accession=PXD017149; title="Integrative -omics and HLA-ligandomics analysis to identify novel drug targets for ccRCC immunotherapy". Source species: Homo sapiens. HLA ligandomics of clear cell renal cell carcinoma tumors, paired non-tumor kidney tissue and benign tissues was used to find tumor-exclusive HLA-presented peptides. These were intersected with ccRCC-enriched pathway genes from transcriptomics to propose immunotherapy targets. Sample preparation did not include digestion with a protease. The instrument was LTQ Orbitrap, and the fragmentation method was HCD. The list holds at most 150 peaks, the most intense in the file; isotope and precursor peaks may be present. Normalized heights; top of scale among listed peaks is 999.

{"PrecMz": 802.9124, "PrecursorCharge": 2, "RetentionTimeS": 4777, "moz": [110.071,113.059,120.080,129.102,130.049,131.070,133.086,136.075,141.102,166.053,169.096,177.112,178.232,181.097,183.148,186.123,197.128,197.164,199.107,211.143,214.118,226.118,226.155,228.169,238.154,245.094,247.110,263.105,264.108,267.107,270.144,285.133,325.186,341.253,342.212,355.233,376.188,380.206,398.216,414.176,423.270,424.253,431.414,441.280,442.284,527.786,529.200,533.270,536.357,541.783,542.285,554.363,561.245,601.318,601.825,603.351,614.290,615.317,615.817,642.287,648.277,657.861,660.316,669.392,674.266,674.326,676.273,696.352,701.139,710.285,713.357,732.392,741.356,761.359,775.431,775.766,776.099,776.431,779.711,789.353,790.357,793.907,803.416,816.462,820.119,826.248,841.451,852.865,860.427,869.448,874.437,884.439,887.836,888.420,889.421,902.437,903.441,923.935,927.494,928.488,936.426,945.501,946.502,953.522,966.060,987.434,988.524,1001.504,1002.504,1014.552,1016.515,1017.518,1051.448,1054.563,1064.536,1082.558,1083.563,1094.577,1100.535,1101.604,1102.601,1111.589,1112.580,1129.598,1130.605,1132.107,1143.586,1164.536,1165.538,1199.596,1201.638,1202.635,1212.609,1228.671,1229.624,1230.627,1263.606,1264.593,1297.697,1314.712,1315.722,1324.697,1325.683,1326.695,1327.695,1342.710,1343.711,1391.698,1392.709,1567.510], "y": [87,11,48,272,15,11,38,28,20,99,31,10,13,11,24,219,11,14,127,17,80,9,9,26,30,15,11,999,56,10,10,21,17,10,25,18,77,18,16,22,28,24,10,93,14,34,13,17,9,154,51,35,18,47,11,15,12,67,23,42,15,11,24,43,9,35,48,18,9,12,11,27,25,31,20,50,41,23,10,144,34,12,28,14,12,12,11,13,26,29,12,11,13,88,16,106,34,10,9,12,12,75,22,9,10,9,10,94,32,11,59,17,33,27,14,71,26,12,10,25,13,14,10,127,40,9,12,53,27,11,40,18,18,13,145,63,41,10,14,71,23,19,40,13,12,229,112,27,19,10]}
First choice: NVKVLDFEHFLPM[+15.9949] - 99%
PTMs: oxidation on M13; Calculated monoisotopic mass: 1603.8069 Da; Error: +2.1 ppm; Bond coverage: 11 of 12; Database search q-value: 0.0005; Source protein: Myosin light polypeptide 6 (MYL6, P60660); Precursor neutral mass: 1603.810 Da
Peak assignments:
H immonium: 110.071
F immonium: 120.080
y1: 166.053
internal LP-CO: 183.148
a2: 186.123
y2-CH4SO: 199.107
internal LP: 211.143
b2: 214.118
internal VK: 228.169
y2-H2O: 245.094
y2: 263.105
y2 isotope: 264.108
internal EH: 267.107
internal HF: 285.133
b3-NH3: 325.186
internal KVL: 341.253
b3: 342.212
y3: 376.188
internal HFL: 398.216
internal FEH: 414.176
b4-H2O: 423.270
b4-NH3: 424.253
b4: 441.280
b4 isotope: 442.284
internal DFEH: 529.200
b9-NH3++: 533.270
b5-H2O: 536.357
b9++: 541.783
b9++ isotope: 542.285
b5: 554.363
internal FEHF: 561.245
b10++: 615.317
b10++ isotope: 615.817
y5: 660.316
b6: 669.392
y11++: 696.352
y6: 789.353
y6 isotope: 790.357
parent-H2O++: 793.907
b7: 816.462
b8-H2O: 927.494
y7: 936.426
b8: 945.501
b8 isotope: 946.502
y8: 1051.448
a9: 1054.563
b9: 1082.558
b9 isotope: 1083.563
y9-CH4SO: 1100.535
y9: 1164.536
y9 isotope: 1165.538
a10: 1201.638
a10 isotope: 1202.635
b10-NH3: 1212.609
b10: 1229.624
b10 isotope: 1230.627
y10: 1263.606
a11: 1314.712
a11 isotope: 1315.722
b11-H2O: 1324.697
b11-NH3: 1325.683
b11-NH3 isotope: 1326.695
y11-CH4SO: 1327.695
b11: 1342.710
b11 isotope: 1343.711
y11: 1391.698
y11 isotope: 1392.709